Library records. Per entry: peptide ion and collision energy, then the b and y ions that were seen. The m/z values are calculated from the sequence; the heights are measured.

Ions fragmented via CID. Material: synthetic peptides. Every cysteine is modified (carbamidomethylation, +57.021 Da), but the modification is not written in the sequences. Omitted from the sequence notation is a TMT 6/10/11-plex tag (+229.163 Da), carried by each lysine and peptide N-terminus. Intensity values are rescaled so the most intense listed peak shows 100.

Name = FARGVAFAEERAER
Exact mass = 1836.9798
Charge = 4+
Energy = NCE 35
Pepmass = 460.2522
#M/Z  Abund  annotation
175.119  5  y1+
266.154  9  y4++
302.692  4  b3++
304.162  1  y2+
330.675  56  y5++
331.203  21  b4++
375.199  5  y3+
377.239  1  b1+
416.256  4  b6++
430.715  2  y7++
448.276  2  b2+
488.603  6  b11+++
489.790  6  b7++
504.249  7  y8++
512.282  2  b12+++
525.308  15  b8++
531.300  1  y4+
539.767  10  y9++
555.297  20  b13+++
589.830  100  b9++
617.812  8  y11++
654.351  6  b10++
//

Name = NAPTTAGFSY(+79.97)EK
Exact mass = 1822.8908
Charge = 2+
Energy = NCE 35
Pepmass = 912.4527
#M/Z  Abund  annotation
344.213  51  b1+
376.276  32  y1+
415.250  86  b2+
505.318  8  y2+
512.303  3  b3+
613.351  14  b4+
656.805  1  y9++
705.331  7  y10++
714.398  27  b5+
740.850  6  y11++
748.348  8  y3+
785.435  48  b6+
835.380  48  y4+
842.457  18  b7+
982.448  20  y5+
989.525  23  b8+
1039.470  76  y6+
1076.557  10  b9+
1110.507  36  y7+
1211.555  26  y8+
1312.602  18  y9+
1319.587  2  b10+
1409.655  100  y10+
1448.630  23  b11+
1480.692  21  y11+
//

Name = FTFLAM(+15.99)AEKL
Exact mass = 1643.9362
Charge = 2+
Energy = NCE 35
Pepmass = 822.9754
#M/Z  Abund  annotation
377.239  22  b1+
478.286  22  b2+
489.360  33  y2+
618.402  11  y3+
625.355  33  b3+
689.440  22  y4+
738.439  44  b4+
757.428  100  b9++
809.476  33  b5+
907.512  22  y6+
956.511  22  b6+
1020.596  11  y7+
1156.591  11  b8+
1268.712  22  y9+
//

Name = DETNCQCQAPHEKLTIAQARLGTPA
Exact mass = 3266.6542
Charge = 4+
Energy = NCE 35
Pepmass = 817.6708
#M/Z  Abund  annotation
288.155  1  y3+
345.177  6  y4+
458.261  1  y5+
474.240  5  b2+
523.661  3  y13+++
549.817  1  y11++
575.287  6  b3+
606.359  2  y12++
612.362  2  y15+++
614.362  3  y6+
644.712  16  y16+++
685.399  6  y7+
686.324  14  b13+++
689.330  15  b4+
711.078  3  y18+++
724.019  25  b14+++
757.701  16  b15+++
764.421  9  y19+++
784.988  10  y13++
785.832  38  b11++
795.396  25  b16+++
807.107  1  y20+++
849.361  18  b5+
850.354  10  b12++
860.451  5  y21+++
861.761  9  b18+++
884.495  18  y9+
885.440  11  b19+++
898.465  1  y22+++
918.039  7  y15++
932.148  4  y23+++
937.474  6  b20+++
966.565  100  y16++
975.169  5  b21+++
977.420  13  b6+
994.176  8  b22+++
997.579  12  y10+
1002.084  22  y17++
1027.859  23  b23+++
1028.983  15  b13++
1066.113  8  y18++
1085.525  2  b14++
1098.627  10  y11+
1136.049  2  b15++
1137.450  6  b7+
1146.128  14  y19++
1210.157  2  y20++
1211.711  3  y12+
1265.509  4  b8+
1336.546  9  b9+
//